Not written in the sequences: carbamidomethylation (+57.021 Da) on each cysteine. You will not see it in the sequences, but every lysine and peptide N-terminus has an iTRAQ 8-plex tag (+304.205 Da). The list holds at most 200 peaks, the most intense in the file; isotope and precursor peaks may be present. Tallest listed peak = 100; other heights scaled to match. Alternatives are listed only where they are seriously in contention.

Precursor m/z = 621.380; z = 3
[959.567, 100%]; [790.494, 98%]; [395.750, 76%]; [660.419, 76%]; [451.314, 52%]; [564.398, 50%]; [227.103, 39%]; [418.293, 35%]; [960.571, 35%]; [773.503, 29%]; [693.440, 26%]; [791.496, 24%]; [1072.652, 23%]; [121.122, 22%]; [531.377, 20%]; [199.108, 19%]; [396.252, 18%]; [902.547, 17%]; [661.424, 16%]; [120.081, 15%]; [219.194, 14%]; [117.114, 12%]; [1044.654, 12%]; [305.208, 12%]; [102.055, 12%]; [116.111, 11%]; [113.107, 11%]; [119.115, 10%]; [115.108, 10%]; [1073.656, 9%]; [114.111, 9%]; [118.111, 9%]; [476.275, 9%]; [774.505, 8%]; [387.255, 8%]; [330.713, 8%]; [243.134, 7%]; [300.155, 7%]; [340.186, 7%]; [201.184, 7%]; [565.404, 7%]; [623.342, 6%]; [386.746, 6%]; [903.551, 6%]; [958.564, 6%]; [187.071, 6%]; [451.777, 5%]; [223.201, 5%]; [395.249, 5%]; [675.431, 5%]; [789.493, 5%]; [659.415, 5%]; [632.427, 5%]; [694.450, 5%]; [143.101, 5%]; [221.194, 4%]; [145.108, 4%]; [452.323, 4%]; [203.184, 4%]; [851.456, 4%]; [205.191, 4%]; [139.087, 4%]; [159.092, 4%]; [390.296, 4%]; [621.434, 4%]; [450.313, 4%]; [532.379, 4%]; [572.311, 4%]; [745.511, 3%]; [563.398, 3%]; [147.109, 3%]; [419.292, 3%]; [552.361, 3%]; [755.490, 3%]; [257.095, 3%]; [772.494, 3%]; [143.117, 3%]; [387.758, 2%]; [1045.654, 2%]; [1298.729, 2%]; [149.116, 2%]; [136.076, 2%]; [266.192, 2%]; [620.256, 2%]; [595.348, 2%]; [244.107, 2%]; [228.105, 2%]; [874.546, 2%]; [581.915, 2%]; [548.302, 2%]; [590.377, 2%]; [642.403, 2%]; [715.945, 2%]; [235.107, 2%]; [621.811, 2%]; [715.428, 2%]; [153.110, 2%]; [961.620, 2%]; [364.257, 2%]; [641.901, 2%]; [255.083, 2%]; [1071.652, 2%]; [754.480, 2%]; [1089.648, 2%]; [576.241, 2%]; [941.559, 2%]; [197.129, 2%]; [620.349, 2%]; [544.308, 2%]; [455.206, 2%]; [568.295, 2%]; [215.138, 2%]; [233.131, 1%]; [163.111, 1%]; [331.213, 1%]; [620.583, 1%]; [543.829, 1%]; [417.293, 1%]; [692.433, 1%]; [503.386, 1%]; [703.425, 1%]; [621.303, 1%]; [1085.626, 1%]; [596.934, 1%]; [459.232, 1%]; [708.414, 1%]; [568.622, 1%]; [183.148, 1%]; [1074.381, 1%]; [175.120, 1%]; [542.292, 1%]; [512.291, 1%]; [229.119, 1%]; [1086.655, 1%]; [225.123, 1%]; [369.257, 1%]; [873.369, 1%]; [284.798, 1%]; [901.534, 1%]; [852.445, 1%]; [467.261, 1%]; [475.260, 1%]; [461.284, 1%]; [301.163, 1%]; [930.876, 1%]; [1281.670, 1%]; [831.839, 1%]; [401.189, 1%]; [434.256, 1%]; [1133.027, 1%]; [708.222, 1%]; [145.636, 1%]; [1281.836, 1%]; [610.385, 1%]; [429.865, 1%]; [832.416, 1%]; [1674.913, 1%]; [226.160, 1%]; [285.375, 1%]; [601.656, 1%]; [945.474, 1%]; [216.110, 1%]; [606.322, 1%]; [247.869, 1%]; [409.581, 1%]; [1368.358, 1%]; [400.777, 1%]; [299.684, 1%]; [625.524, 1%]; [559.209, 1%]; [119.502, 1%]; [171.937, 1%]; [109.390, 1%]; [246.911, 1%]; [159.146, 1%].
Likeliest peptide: ILEIEGLPQ(+0.98)LK (prob. 99%)
Elemental formula: C72[13C]14H148N18[15N]2O24; Bonds covered: 10 of 10; Protein match: Aconitate hydratase B (PHATRDRAFT_26290, B7FUR4); Location: 691-701; Neutral mass: 1861.118 Da
Identified fragments:
m/z 102.06: immonium E
m/z 113.11: reporter
m/z 114.11: reporter
m/z 115.11: reporter
m/z 116.11: reporter
m/z 117.11: reporter
m/z 118.11: reporter
m/z 119.12: reporter
m/z 121.12: reporter
m/z 187.07: int(EG)
m/z 199.11: int(PQ(+0.98)-CO)
m/z 215.14: int(LE-CO)
m/z 225.12: int(LE-H2O)
m/z 226.16: y1++
m/z 227.10: int(PQ(+0.98))
m/z 228.11: int(PQ(+0.98)) 13C
m/z 243.13: int(LE)
m/z 300.16: int(IEG)
m/z 305.21: tag ion
m/z 340.19: int(LPQ(+0.98))
m/z 390.30: a1
m/z 395.75: y4++
m/z 396.25: y4++ 13C
m/z 418.29: b1
m/z 451.31: y1
m/z 503.39: a2
m/z 531.38: b2
m/z 532.38: b2 13C
m/z 564.40: y2
m/z 565.40: y2 13C
m/z 632.43: a3
m/z 642.40: b3-H2O
m/z 660.42: b3
m/z 661.42: b3 13C
m/z 675.43: y3-H2O
m/z 693.44: y3
m/z 745.51: a4
m/z 755.49: b4-H2O
m/z 773.50: b4
m/z 774.51: b4 13C
m/z 790.49: y4
m/z 791.50: y4 13C
m/z 874.55: a5
m/z 902.55: b5
m/z 903.55: b5 13C
m/z 941.56: b6-H2O
m/z 959.57: b6
m/z 960.57: b6 13C
m/z 1044.65: a7
m/z 1045.65: a7 13C
m/z 1072.65: b7
m/z 1073.66: b7 13C
m/z 1089.65: y7
m/z 1298.73: b9

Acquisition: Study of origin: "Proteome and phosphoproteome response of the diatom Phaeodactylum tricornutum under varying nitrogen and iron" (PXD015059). Origin (species): Phaeodactylum tricornutum. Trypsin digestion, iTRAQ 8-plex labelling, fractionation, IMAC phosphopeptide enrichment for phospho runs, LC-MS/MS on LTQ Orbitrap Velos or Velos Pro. Experimental condition: material: cells. Cleavage enzyme: trypsin. Instrument for these spectra: LTQ Orbitrap Velos.